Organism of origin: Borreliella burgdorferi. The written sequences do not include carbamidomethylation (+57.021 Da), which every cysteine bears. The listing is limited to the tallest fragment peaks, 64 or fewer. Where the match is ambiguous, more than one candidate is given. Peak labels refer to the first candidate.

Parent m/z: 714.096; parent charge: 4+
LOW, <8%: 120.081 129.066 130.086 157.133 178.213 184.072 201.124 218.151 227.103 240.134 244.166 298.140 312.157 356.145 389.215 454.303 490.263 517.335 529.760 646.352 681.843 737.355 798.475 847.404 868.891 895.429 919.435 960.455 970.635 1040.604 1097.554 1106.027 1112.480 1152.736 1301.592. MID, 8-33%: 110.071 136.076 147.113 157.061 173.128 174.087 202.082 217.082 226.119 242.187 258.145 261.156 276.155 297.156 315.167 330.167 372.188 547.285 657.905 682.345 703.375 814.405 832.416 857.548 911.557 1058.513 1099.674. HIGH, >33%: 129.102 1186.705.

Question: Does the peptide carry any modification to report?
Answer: Yes. What should be reported: oxidation on M11.

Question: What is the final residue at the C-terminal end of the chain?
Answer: Lysine, i.e. K.

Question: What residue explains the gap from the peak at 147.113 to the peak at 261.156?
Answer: Spacing 114.043 -> asparagine (N), residue mass 114.043.

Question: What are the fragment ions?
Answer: y1 147.113; y2 261.156; y3 389.215; y4 490.263; y5 547.285; y6 646.352; y7 703.375; y8 832.416; y10 1058.513; y10^2 529.760; y12 1301.592; y16^2 895.429; y19^3 737.355; b2 202.082; b3 315.167; y1-18 129.102; y1-17 130.086; y3-17 372.188; y8-18 814.405; b2-18 184.072; b3-18 297.156; b3-17 298.140; a2 174.087; VGT-18 internal 240.134; VGT internal 258.145; LSE-18 internal 312.157; LSE internal 330.167; PEE internal 356.145; Imm-Y 136.076

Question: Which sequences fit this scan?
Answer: NSLSEIYKENM[Oxidation]VKENPEEGVGTQNK (99%)

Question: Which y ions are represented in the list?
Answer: y1, y2, y3, y4, y5, y6, y7, y8, y10, y12, y16 and y19.

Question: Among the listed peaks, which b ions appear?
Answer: b2 and b3.

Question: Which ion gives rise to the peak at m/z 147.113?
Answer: Ion: y1. m/z: 147.113. Corresponds to the last residue (K), charge 1+.